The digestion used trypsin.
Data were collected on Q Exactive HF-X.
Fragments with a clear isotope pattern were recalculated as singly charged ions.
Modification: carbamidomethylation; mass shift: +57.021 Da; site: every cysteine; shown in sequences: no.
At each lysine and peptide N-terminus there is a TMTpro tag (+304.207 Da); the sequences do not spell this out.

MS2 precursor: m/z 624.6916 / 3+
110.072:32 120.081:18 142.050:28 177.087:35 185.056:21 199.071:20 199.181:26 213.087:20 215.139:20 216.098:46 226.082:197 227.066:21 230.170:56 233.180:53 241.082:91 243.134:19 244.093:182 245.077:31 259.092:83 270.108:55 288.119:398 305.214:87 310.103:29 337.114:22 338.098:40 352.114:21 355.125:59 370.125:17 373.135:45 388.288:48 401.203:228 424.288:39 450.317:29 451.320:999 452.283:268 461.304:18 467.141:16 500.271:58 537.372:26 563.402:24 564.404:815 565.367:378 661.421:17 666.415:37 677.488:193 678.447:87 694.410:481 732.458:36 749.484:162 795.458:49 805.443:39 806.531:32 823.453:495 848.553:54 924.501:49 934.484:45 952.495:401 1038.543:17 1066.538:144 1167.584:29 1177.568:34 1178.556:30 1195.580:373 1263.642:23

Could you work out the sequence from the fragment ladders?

Precursor (3+) at m/z 624.6916: neutral mass 1871.053 Da.

y ladder, read from the C-terminal end, beginning with water plus a proton (19.018):
y1 451.320: +432.302 = K(+304.21)
y2 564.404: +113.084 = L/I
y3 677.488: +113.084 = L/I
y4 806.531: +129.043 = E
The gap from the last y ion to the whole peptide (MH+) is 1065.53, which corresponds to an open gap

b ions: N-terminus first, starting mass one proton (1.007):
b1 452.283: +451.276 = F with the terminal +304.21
b2 565.367: +113.084 = L/I
b3 694.410: +129.043 = E
b4 823.453: +129.043 = E
b5 952.495: +129.042 = E
b6 1066.538: +114.043 = N
b7 1195.580: +129.042 = E
Taking water and the last b ion from MH+ leaves 658.47 = an open gap

Matched peptide: FLEEENELLK. Calculated mass: 1871.054 Da. The mass differences alone cannot distinguish L from I.

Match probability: 0.99
Fragment annotation: 451.32 y1; 564.40 y2; 823.45 b4; 694.41 b3; 952.50 b5; 565.37 b2; 1195.58 b7; 452.28 b1; 226.08 internal EN-18; 677.49 y3; 244.09 internal EN; 1066.54 b6; 241.08 internal EE-18; 305.21 intact tag; 259.09 internal EE; 355.13 internal EEN-18; 924.50 a5; 795.46 a4; 216.10 internal EN-28; 934.48 b5-18; 373.14 internal EEN; 805.44 b4-18; 424.29 a1; 666.42 a3; 1177.57 b7-18; 806.53 y4; 1178.56 b7-17; 1167.58 a7; 537.37 a2; 215.14 internal LE-28; 243.13 internal LE; 120.08 F immonium; 1038.54 a6